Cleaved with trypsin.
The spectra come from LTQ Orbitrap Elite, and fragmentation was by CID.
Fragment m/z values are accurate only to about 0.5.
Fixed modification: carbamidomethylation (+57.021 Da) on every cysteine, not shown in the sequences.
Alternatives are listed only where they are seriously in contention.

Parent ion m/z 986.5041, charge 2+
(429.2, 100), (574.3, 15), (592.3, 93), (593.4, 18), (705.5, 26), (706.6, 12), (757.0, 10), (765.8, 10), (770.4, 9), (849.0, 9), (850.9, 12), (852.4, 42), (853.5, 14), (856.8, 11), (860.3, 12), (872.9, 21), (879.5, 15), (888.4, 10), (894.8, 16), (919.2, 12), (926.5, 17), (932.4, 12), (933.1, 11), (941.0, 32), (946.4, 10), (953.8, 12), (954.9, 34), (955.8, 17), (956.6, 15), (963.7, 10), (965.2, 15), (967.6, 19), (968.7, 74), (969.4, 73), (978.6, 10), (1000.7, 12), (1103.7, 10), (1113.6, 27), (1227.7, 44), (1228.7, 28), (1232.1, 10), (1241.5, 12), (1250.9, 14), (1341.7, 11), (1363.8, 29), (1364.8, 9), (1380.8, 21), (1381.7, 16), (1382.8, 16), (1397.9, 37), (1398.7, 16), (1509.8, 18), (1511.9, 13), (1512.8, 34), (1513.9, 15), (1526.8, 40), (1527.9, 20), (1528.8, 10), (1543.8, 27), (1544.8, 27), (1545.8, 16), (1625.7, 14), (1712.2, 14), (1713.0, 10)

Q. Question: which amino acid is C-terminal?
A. K, that is, lysine.

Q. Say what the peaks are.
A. 429.2 = y4, 592.3 = y5 +Y, 705.5 = y6 +I, 852.4 = y7 +F, 1113.6 = y9 +NF, 1227.7 = y10 +N, 1397.9 = y12 +GL, 1511.9 = y13 +N, 1380.8 = b12, 1543.8 = b13 +Y, 574.3 = y5-H2O, 1526.8 = b13-NH3, 593.4 = y5 13C, 706.6 = y6 13C, 853.5 = y7 13C, 1228.7 = y10 13C, 1381.7 = b12 13C, 1398.7 = y12 13C, 1527.9 = b13-NH3 13C, 1544.8 = b13 13C

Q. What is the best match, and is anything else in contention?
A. IM[Oxidation]SLNGLNNFFIYPGQK
P(correct): 0.99

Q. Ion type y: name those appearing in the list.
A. y4, y5, y6, y7, y9, y10, y12 and y13.

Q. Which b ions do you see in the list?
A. b12 and b13.

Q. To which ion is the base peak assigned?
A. m/z 429.2: y4, the last 4 residues (PGQK), charge 1+.